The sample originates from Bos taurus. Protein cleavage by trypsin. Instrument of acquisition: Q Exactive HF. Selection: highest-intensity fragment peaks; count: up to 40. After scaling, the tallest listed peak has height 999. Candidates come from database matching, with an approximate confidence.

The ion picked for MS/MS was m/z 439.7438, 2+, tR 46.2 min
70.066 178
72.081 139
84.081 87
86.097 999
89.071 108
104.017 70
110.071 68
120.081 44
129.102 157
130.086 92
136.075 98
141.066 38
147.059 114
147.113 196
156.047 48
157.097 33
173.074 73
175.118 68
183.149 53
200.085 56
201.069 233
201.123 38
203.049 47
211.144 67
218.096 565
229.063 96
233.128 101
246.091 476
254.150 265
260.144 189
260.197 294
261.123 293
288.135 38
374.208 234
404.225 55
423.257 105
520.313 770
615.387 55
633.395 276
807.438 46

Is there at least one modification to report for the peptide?
Yes, the peptide carries propionamide on C2.

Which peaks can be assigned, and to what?
86.097 is L/I immonium; 520.313 is y4+; 218.096 is a2+; 246.091 is b2+; 260.197 is y2+; 261.123 is int. PY; 633.395 is y5+; 374.208 is int. IPY; 147.113 is y1+; 260.144 is int. C(pam)I-CO; 70.066 is P immonium; 129.102 is y1-H2O+; 423.257 is y3+; 233.128 is int. PY-CO; 136.075 is Y immonium; 130.086 is y1-NH3+; 84.081 is K-NH3 immonium; 211.144 is int. IP; 404.225 is y6++; 183.149 is int. IP-CO; 807.438 is y6+; 288.135 is int. C(pam)I

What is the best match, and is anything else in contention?
AC(pam)IPYLK, probability 99%

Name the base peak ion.
You are looking at L/I immonium at m/z 86.097, which corresponds to the immonium ion of leucine or isoleucine.